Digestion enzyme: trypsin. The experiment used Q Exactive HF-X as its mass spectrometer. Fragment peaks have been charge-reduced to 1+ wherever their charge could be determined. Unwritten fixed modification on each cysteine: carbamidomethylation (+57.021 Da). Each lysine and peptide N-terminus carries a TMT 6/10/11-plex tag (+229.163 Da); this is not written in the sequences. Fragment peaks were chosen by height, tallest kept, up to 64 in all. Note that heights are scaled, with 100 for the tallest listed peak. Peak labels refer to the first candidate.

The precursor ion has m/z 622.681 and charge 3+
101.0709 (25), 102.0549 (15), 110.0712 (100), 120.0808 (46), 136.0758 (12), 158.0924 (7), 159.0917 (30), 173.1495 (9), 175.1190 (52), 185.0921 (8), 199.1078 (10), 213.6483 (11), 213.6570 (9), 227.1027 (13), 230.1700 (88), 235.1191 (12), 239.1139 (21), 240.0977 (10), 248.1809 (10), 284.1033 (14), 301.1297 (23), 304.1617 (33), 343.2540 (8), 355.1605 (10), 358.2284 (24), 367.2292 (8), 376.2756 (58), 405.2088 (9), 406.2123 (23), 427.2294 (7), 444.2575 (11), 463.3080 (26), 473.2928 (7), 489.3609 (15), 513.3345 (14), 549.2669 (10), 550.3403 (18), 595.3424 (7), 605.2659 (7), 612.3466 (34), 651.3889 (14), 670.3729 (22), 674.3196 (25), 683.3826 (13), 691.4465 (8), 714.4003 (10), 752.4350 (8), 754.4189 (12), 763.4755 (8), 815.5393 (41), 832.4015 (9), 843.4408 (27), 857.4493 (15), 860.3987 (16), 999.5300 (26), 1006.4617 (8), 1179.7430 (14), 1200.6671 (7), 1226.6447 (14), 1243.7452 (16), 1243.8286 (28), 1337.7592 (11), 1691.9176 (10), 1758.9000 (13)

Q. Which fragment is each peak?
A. 175.1190 = y1 +R; 444.2575 = y4 +PTA; 612.3466 = y6 +PA; 683.3826 = y7 +A; 754.4189 = y8 +A; 343.2540 = b1 +I; 714.4003 = b4 +NQE; 843.4408 = b5 +E; 999.5300 = b7 +VG; 1691.9176 = b15; 158.0924 = y1-NH3; 427.2294 = y4-NH3; 101.0709 = imm Q; 102.0549 = imm E; 230.1700 = whole tag

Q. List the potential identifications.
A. {"INQEEVGLAAPAPTAR": "confident, 99%"}